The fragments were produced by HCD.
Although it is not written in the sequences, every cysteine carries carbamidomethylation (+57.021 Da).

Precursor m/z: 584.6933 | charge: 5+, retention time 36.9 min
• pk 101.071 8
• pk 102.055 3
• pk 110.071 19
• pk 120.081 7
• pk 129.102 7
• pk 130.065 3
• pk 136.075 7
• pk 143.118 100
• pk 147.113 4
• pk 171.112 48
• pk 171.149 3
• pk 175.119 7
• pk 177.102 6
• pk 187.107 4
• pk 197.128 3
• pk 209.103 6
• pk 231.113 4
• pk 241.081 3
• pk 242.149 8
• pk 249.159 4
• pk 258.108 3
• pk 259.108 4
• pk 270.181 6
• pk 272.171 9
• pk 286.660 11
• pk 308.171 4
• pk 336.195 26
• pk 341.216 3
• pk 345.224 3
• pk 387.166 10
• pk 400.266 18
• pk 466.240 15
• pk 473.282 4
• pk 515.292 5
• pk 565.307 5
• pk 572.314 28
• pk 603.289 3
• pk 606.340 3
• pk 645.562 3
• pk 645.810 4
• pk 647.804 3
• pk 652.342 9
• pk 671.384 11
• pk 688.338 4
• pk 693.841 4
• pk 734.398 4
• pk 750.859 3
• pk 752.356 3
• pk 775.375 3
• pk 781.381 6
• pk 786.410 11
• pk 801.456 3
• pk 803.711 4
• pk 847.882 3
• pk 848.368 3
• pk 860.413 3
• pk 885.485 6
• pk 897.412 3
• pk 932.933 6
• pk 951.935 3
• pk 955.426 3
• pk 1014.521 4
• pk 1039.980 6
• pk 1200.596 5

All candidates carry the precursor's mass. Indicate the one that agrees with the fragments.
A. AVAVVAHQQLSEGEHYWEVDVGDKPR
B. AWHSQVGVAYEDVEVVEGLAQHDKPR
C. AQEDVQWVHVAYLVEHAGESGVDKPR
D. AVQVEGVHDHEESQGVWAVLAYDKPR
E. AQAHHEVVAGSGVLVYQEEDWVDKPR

AVAVVAHQQLSEGEHYWEVDVGDKPR, option A. Totals of matched b and y ions: 18 for A, 5 for B, 6 for C, 5 for D and 4 for E.

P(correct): 0.99
Labelled peaks:
Q immonium 101.071
E immonium 102.055
H immonium 110.071
Y immonium 136.075
a2 143.118
b2 171.112
y1 175.119
internal AH 209.103
b3 242.149
internal VAV 270.181
y2 272.171
y5(2+) 286.660
internal VAH 308.171
y6(2+) 336.195
b4 341.216
y3 400.266
y4 515.292
y5 572.314
y6 671.384
y12(2+) 750.859
y7 786.410
y20(3+) 803.711
y8 885.485
y16(2+) 951.935
y9 1014.521
y10 1200.596